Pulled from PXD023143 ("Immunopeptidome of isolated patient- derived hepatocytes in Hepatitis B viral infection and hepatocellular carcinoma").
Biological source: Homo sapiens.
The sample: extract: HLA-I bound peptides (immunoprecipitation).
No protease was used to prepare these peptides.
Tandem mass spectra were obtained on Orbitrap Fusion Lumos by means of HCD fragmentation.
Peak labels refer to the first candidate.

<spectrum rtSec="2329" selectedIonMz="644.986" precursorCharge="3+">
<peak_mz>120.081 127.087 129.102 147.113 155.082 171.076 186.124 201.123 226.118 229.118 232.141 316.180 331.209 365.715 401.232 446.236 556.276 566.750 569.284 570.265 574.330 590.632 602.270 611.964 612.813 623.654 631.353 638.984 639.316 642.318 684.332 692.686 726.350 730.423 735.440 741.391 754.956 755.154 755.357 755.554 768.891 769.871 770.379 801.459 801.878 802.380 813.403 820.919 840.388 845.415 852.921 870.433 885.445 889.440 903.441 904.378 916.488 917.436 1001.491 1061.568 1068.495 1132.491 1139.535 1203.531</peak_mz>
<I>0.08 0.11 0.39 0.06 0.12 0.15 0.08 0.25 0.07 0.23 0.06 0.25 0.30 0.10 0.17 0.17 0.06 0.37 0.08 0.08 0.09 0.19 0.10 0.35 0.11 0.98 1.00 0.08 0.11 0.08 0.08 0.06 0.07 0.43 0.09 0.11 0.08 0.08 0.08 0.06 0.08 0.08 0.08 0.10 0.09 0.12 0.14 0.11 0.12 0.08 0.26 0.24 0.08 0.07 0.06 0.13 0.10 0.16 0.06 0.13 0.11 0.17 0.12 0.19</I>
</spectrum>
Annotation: 331.21 y3 +GRV; 446.24 y4 +D; 574.33 y5 +K; 631.35 y6 +G; 316.18 y6(2+); 730.42 y7 +V; 365.72 y7(2+); 801.46 y8 +A; 401.23 y8(2+); 916.49 y9 +D; 852.92 y16(2+); 917.44 y17(2+) +E; 611.96 y17(3+); 229.12 b2 +VE; 642.32 b6; 741.39 b7 +V; 870.43 b8 +E; 1132.49 b10 +M(+15.99)D; 566.75 b10(2+); 1203.53 b11 +A; 602.27 b11(2+); 801.88 b15(2+); 820.92 y16-CH4SO(2+); 885.45 y17-CH4SO(2+); 1068.50 b10-CH4SO; 1139.54 b11-CH4SO; 201.12 a2; 623.65 precursor-CH4SO(3+); 638.98 precursor-H2O(3+); 639.32 precursor-NH3(3+); 186.12 GK internal; 802.38 b15(2+) iso1
Plausible peptides: {"VEGAREVEM(+15.99)DAVGKDGRV": "99%"}
Theoretical neutral mass: 1931.9371 Da
Protein: Carbamoyl-phosphate synthase [ammonia], mitochondrial (CPS1, P31327)
Organism: Homo sapiens
Neutral mass: 1931.936 Da
Order not shown by the fragments: G3-E6, G16-V18